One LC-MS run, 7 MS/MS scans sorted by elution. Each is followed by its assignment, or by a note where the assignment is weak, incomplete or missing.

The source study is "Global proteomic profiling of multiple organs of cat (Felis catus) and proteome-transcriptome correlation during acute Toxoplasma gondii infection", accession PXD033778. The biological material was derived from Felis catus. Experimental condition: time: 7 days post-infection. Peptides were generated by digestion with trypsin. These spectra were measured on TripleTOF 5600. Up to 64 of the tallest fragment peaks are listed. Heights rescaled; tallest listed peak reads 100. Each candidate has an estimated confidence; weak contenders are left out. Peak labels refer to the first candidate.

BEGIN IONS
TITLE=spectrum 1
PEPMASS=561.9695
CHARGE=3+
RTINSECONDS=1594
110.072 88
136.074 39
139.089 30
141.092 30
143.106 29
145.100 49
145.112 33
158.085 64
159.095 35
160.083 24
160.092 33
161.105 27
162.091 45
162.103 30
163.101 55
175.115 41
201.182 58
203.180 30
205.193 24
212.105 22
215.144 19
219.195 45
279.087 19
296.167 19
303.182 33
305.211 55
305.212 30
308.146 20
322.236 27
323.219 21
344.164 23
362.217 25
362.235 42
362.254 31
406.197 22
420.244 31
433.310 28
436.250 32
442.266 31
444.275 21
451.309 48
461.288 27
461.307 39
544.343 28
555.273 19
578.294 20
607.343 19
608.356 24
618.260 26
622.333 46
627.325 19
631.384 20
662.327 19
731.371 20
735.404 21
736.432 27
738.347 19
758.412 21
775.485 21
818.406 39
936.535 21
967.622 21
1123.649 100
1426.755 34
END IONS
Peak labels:
303.182: y_2 +QR
731.371: y_6
818.406: y_7 +S
461.307: b_1 +[iTRAQ8plex]-R
1123.649: b_7
607.343: b_2-NH3
136.074: immonium Y
305.212: cleaved tag
Assignment: [iTRAQ8plex]-RYLESLGEEQR, tentative, 45%; other, tentative, 55%

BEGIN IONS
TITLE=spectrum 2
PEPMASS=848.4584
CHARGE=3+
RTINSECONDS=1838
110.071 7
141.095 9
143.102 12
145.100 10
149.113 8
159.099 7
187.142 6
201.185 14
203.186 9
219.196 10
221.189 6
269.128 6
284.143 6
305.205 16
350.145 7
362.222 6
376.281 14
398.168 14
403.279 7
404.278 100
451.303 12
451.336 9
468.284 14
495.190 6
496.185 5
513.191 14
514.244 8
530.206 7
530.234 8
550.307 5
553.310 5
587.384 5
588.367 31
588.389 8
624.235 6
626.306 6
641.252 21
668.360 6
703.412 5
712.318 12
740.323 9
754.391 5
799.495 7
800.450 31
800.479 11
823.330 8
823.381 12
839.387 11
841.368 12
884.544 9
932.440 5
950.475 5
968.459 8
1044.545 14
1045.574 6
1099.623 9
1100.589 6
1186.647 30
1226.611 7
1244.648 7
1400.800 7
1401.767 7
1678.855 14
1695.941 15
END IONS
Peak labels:
588.367: y_2 +HK[iTRAQ8plex]
703.412: y_3 +D
800.450: y_4 +P
1099.623: y_7 +GLE
550.307: y_7²⁺
1186.647: y_8 +S
404.278: b_1 +[iTRAQ8plex]-V
1044.545: b_7
1244.648: b_9 +VT
1226.611: b_9-H2O
376.281: a_1
269.128: internal PGN
350.145: internal PDH
398.168: internal PGNE
641.252: internal PGNEDQ
110.071: immonium H
Assignment: [iTRAQ8plex]-VPGNEDQVTISGLEPDHK[iTRAQ8plex], fairly confident, 90%
Modified residues: an iTRAQ 8-plex tag on the N-terminus and an iTRAQ 8-plex tag on K18 | Matched intensity: 43% | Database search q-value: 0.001 | Protein match: Tenascin XB (TNXB, A0ABI7YZP1) | Protein's organism: Felis catus

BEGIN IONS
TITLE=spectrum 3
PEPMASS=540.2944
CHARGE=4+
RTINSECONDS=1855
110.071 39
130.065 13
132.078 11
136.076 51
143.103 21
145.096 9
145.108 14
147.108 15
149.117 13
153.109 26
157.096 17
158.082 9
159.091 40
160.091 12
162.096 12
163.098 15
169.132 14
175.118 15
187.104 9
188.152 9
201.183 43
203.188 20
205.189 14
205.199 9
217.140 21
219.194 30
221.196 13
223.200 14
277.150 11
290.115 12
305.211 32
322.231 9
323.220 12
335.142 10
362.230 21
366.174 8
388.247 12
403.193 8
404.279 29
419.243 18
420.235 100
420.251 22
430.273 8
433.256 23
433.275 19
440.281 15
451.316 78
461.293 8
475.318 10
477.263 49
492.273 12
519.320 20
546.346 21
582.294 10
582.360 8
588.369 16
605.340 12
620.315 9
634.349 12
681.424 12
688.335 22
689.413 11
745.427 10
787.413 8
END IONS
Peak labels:
451.316: y_1 +K[iTRAQ8plex]
588.369: y_2 +H
689.413: y_3 +T
605.340: y_7²⁺
420.235: b_1 +[iTRAQ8plex]-D
110.071: immonium H
136.076: immonium Y
305.211: cleaved tag
Assignment: [iTRAQ8plex]-DVDGSGNYLMLTHK[iTRAQ8plex], doubtful, 30%; other, leaning, 70%

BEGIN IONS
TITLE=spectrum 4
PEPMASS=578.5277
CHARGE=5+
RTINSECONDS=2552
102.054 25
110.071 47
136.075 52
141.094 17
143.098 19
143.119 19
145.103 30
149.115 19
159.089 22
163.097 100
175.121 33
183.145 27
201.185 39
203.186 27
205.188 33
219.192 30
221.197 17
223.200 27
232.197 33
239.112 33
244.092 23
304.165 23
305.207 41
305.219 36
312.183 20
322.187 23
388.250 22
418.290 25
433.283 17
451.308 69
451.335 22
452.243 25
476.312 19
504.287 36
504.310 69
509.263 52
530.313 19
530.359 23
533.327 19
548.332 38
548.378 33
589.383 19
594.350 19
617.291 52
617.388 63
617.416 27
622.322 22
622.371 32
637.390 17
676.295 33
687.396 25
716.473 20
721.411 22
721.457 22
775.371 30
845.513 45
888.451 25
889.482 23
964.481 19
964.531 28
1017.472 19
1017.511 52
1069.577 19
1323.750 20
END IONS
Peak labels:
175.121: y_1 +R
304.165: y_2 +E
617.291: y_5 +PSE
687.396: y_10²⁺
452.243: b_1 +[iTRAQ8plex]-M[Oxidation]
509.263: b_2 +G
721.411: b_4 +LV
594.350: a_3
102.054: immonium E
Assignment: [iTRAQ8plex]-M[Oxidation]GLVDQLVEPLGPGLK[iTRAQ8plex]PSEER, fairly confident, 90%
Modified residues: an iTRAQ 8-plex tag on the N-terminus, oxidation on M1 and an iTRAQ 8-plex tag on K16 | Matched intensity: 14% | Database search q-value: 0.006 | Protein match: enoyl-CoA hydratase (HADHA, A0ABI7XMS2) | Protein positions: 215-235 | Protein's organism: Felis catus

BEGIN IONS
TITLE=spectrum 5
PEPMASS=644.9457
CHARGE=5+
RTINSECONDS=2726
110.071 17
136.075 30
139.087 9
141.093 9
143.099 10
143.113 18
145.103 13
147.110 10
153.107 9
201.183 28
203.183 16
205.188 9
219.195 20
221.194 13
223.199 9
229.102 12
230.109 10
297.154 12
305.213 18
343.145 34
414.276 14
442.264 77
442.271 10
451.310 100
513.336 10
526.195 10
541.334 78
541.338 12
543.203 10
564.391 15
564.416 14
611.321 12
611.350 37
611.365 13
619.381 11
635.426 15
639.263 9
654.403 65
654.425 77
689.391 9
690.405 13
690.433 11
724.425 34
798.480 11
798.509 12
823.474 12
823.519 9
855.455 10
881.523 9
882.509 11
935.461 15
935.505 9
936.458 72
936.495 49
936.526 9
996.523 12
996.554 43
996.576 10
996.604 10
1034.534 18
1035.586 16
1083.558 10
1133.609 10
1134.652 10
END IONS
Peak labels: none made
Assignment: unidentified

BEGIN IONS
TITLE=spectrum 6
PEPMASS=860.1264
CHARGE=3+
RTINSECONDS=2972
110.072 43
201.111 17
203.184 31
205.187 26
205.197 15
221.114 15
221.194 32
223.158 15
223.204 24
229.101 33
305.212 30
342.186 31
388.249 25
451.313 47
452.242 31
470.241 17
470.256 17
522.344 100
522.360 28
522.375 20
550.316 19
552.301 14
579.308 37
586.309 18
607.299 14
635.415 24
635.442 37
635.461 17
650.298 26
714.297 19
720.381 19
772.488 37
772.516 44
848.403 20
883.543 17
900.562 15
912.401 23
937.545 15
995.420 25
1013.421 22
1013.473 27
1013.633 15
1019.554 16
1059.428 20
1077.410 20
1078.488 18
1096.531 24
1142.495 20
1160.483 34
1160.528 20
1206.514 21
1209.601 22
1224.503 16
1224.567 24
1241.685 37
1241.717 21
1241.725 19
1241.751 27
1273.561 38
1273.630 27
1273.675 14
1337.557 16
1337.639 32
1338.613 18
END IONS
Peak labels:
451.313: y_1 +K[iTRAQ8plex]
522.360: y_2 +A
635.442: y_3 +I
772.488: y_4 +H
900.562: y_5 +Q
1013.633: y_6 +L
1241.725: y_8 +PM
452.242: b_1 +[iTRAQ8plex]-M[Oxidation]
714.297: b_3 +M[Oxidation]D
1224.503: b_7
883.543: y_5-NH3
912.401: b_5-CH4SO
1059.428: b_6-H2O
1206.514: b_7-H2O
470.241: internal PMLQ
607.299: internal PMLQH
720.381: internal PMLQHI
110.072: immonium H
305.212: cleaved tag
Assignment: [iTRAQ8plex]-M[Oxidation]M[Oxidation]DFDTFLPMLQHIAK[iTRAQ8plex], fairly confident, 90%
Modified residues: an iTRAQ 8-plex tag on the N-terminus, oxidation on M1, oxidation on M2 and an iTRAQ 8-plex tag on K16 | Matched intensity: 29% | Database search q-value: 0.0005 | Protein match: Myosin light chain 3 (MYL3, A0ABI8AJM9) | Protein positions: 118-133 | Protein's organism: Felis catus

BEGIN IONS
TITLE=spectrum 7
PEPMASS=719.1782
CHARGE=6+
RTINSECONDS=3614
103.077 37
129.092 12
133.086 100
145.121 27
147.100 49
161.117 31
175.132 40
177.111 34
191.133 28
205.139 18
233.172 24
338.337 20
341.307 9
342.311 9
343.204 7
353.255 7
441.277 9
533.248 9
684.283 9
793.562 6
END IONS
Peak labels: none made
Assignment: unassigned